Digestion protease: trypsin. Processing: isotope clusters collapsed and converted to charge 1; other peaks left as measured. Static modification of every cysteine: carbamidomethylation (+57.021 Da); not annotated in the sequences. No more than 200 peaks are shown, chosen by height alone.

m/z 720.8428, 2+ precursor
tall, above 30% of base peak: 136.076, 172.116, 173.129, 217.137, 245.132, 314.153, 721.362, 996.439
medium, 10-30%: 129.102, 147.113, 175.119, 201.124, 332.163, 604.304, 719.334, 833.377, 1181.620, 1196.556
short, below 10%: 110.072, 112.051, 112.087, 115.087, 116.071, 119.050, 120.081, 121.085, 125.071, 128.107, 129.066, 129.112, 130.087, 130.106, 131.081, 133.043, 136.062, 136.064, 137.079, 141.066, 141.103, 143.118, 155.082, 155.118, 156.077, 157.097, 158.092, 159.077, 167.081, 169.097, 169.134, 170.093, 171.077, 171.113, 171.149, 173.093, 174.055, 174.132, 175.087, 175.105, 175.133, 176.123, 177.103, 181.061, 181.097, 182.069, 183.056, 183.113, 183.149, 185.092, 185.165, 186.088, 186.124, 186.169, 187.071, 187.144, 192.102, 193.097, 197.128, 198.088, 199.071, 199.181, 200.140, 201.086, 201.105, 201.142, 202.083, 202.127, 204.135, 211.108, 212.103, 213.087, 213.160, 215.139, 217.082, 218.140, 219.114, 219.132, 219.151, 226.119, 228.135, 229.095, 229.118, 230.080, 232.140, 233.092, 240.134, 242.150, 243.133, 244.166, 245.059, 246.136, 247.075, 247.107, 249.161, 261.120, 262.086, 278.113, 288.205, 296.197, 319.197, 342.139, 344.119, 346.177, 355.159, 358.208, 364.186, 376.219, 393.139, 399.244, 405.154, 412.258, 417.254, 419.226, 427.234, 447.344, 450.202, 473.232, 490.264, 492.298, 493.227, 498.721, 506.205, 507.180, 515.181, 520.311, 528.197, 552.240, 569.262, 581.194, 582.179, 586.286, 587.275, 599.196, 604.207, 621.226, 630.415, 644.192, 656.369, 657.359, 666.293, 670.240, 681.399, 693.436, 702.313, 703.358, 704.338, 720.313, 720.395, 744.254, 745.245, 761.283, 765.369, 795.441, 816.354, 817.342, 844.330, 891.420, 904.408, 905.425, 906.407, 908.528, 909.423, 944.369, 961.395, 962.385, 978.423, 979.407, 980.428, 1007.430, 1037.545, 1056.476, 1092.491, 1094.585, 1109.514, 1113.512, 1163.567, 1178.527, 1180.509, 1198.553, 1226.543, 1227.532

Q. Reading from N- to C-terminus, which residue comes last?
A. Lysine (K).

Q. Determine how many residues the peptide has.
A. A total of 13 residues.

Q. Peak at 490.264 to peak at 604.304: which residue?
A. The gap is 114.040, which matches asparagine (N), residue mass 114.043.

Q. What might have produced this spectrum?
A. MLSIYNDNNGTAK (99%)

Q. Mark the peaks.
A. [(217.137, "a2+"), (996.439, "y9+"), (314.153, "b3-H2O+"), (245.132, "b2+"), (136.076, "Imm-Y"), (833.377, "y8+"), (332.163, "b3+"), (1196.556, "y11+"), (129.102, "y1-H2O+"), (201.124, "y2-NH3+"), (604.304, "y6+"), (147.113, "y1+"), (376.219, "y4+"), (490.264, "y5+"), (1109.514, "y10+"), (130.087, "y1-NH3+"), (218.140, "a2+ M+1"), (816.354, "y8-NH3+"), (200.140, "y2-H2O+"), (979.407, "y9-NH3+"), (319.197, "y3+"), (246.136, "b2+ M+1"), (978.423, "y9-H2O+"), (587.275, "y6-NH3+"), (278.113, "YN internal"), (358.208, "y4-H2O+"), (364.186, "SIY internal"), (137.079, "Imm-Y M+1"), (427.234, "b4-H2O+"), (344.119, "NDN internal"), (346.177, "SIY-H2O internal"), (704.338, "b6-H2O+"), (155.082, "TA-H2O internal"), (473.232, "y5-NH3+"), (393.139, "YND internal"), (507.180, "YNDN internal"), (498.721, "y9++"), (1092.491, "y10-NH3+"), (229.095, "NN internal"), (159.077, "GT internal"), (130.106, "y1-H2O+ M+1"), (131.081, "GT-CO internal"), (202.127, "y2-NH3+ M+1"), (141.066, "GT-H2O internal"), (173.093, "TA internal")]

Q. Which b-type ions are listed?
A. b2 and b3.

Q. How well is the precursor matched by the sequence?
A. -0.3 ppm, based on a calculated m/z of 720.8430.

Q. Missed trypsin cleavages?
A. No, none.

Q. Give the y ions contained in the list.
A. y1, y3, y4, y5, y6, y8, y9, y10 and y11.